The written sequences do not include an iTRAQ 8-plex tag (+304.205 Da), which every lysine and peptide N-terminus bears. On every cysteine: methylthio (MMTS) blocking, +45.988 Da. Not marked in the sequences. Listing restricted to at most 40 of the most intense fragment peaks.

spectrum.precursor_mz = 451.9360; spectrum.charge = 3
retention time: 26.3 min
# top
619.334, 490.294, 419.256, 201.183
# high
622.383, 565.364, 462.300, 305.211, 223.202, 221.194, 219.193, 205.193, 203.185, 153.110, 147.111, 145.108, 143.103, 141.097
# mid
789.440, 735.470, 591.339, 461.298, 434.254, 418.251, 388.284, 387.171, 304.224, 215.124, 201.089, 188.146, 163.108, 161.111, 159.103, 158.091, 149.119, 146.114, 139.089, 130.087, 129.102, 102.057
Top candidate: NAEIGNK, 99%
Chemical formula: C44[13C]14H100N16[15N]2O18
Monoisotopic mass: 1352.7873 Da
Bonds covered: 5 of 6
Stretches of unproven order: N6-K7
Ion assignments: b1+ 419.256, b3+ 619.334, b2+ 490.294, y3+ 622.383, whole tag 305.211, a2+ 462.300, y2+ 565.364, a3+ 591.339, b5+ 789.440, y4+ 735.470

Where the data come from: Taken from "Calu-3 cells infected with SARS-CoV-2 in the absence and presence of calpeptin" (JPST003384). This one is from Homo sapiens. Sample details: strain: Calu-3; material: cells. Proteolysis was carried out with trypsin. Data acquired on TripleTOF 5600.